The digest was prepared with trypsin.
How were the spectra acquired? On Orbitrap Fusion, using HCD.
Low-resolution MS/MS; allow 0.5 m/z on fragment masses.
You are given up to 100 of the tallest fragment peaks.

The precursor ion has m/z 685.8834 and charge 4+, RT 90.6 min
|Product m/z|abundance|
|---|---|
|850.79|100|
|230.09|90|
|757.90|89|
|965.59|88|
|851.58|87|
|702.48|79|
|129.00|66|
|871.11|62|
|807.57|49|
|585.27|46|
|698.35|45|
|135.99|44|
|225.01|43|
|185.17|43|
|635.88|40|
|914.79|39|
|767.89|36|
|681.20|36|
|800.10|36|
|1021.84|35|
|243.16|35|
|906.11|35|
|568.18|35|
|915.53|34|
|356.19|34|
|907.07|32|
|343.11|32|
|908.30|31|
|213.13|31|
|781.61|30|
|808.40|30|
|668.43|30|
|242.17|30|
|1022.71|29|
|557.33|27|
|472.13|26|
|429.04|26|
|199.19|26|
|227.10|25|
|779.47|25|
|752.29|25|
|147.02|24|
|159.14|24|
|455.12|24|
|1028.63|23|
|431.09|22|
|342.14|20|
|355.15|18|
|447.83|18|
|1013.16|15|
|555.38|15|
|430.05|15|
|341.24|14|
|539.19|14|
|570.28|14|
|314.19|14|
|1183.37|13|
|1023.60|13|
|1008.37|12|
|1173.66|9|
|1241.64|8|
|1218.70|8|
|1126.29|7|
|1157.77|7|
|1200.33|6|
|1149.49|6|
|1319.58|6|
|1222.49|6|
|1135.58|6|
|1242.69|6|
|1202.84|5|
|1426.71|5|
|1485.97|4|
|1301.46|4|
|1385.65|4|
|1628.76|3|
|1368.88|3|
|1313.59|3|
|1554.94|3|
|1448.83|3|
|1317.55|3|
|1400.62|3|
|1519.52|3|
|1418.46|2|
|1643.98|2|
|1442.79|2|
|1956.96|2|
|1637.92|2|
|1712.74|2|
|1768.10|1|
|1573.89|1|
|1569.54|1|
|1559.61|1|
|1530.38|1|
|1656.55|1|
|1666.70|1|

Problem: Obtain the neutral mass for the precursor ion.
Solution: M = (m/z − 1.00728) × 4 = 2739.504 Da.

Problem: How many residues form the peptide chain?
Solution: Length: 25 residues.

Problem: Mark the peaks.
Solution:
y1+ 147.02
y11+ 1157.77
y12++ 635.88
y14++ 757.90
y15++ 807.57
y16++ 850.79
y17++ 914.79
y18++ 965.59
y19++ 1021.84
y21++ 1135.58
y22+++ 800.10
b2+ 230.09
b3+ 343.11
b4+ 472.13
b5+ 585.27
b6+ 698.35
y1-H2O+ 129.00
y3-H2O+ 356.19
y19-H2O++ 1013.16
y21-H2O++ 1126.29
b4-NH3+ 455.12
a5+ 557.33

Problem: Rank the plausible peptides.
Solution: DNLELILTQSVDEIGVRGDLVSVKK (confidence 0.99)

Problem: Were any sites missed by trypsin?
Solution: Missed after R17 and K24; count 2.

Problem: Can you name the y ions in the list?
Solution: y1, y11, y12, y14, y15, y16, y17, y18, y19, y21 and y22.